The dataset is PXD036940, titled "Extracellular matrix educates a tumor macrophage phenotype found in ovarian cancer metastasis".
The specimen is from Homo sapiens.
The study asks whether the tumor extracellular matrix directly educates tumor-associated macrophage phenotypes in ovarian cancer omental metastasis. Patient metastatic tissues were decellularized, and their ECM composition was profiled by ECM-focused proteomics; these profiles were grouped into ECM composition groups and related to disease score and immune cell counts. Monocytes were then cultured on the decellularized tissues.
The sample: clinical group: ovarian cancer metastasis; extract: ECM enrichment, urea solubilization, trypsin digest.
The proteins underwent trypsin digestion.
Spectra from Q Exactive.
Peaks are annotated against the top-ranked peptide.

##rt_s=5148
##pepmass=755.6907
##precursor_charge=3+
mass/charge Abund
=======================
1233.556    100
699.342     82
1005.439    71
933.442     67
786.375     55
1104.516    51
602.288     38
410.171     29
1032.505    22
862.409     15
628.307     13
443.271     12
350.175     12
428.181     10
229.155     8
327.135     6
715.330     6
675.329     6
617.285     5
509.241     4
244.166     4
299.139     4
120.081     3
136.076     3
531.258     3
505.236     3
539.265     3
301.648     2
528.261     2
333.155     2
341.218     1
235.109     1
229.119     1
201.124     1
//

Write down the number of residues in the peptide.
A total of 21 residues.

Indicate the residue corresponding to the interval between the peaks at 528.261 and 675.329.
Peak-to-peak difference 147.068; matches phenylalanine (F), residue mass 147.068.

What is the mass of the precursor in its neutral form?
A neutral mass of 2264.050 Da follows from (m/z − 1.00728) × 3.

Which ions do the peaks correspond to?
120.08 [imm F], 136.08 [imm Y], 201.12 [int. VE-CO], 229.12 [int. VE], 235.11 [int. FS], 301.65 [y6++], 350.18 [y7++], 505.24 [y5], 528.26 [b5], 602.29 [y6], 617.29 [b11++], 675.33 [b6], 699.34 [y7], 786.38 [y8], 933.44 [y9], 1005.44 [b9], 1032.51 [y10], 1104.52 [b10], 1233.56 [b11]

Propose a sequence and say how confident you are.
YGGLHFSDQVEVFSPPGSDRA
Est. probability: 99%